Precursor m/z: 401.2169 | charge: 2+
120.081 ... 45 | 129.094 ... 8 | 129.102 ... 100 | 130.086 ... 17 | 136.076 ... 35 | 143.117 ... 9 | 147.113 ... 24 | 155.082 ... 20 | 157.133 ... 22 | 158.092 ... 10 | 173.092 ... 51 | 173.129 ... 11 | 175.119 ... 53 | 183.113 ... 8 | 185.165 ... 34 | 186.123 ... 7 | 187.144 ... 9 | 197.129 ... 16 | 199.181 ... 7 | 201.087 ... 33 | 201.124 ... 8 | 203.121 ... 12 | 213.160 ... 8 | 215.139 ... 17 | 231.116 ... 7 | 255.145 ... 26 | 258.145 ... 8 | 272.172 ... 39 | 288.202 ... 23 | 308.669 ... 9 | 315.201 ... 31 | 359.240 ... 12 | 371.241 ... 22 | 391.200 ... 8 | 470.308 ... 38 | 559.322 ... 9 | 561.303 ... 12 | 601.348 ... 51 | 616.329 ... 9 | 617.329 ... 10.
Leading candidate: AEMVVPR
P(correct): 99%
Formula: C34H60N10O10S
Matched intensity: 37%
Backbone bonds with an ion: 5 of 6
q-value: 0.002
Species: Mus musculus
Termini: one end was not made by the enzyme
Residues whose order the peaks leave open: A1-E2
Marked peaks: 158.09 (y1-NH3), 173.09 (a2), 175.12 (y1), 201.09 (b2), 255.15 (y2-NH3), 272.17 (y2), 371.24 (y3), 470.31 (y4), 601.35 (y5)

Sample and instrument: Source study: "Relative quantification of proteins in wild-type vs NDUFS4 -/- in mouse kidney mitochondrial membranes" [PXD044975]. The sample was sourced from Mus musculus. Experimental condition: material: kidney mitochondrial membranes; genotype: Ndufs4 knockout (-/-); health: Leigh syndrome model; time: age 4-5 weeks. Proteins were subjected to digestion with trypsin. Fragmentation was carried out by HCD, with Q Exactive HF as the instrument.